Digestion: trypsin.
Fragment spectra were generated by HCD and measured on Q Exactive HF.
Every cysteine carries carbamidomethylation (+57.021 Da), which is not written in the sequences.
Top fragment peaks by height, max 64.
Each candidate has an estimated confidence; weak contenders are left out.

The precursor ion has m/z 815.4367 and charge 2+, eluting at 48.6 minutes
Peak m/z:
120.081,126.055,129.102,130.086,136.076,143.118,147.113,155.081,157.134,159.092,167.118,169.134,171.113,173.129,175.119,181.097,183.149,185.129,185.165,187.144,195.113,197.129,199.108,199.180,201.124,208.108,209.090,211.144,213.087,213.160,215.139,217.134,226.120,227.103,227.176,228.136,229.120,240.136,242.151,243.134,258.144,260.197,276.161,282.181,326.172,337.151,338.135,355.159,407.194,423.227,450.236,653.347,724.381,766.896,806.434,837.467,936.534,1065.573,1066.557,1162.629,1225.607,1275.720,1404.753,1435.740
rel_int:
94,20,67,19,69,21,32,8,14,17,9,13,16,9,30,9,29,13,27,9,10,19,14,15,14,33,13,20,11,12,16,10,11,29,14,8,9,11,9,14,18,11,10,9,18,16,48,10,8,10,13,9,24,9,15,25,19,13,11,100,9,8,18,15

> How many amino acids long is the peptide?
The peptide is 14 residues long.

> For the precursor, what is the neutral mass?
A neutral mass of 1628.859 Da follows from (m/z − 1.00728) × 2.

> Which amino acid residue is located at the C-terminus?
Arginine, i.e. R.

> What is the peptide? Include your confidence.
{"QPELPEVIAMLSFR": 0.99}

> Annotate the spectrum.
y10	1162.629
imm(F)	120.081
b3-NH3	338.135
b2-H2O	208.108
y1	175.119
y7	837.467
y6	724.381
y8	936.534
y12	1404.753
internal PEV	326.172
b3-H2O	337.151
precursor-H2O++	806.434
y9	1065.573
b2-NH3	209.090
b4-H2O	450.236
b2	226.120
b3	355.159
y5	653.347
y11	1275.720

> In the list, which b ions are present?
b2 and b3.

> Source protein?
Catenin delta 1 (CTNND1, A0A3Q2U1A5), residues 366 to 379 (not unique: other genes encoding it, 1).

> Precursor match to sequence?
Error in ppm: -0.5 (calculated m/z 815.4371).

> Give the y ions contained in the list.
y1, y5, y6, y7, y8, y9, y10, y11 and y12.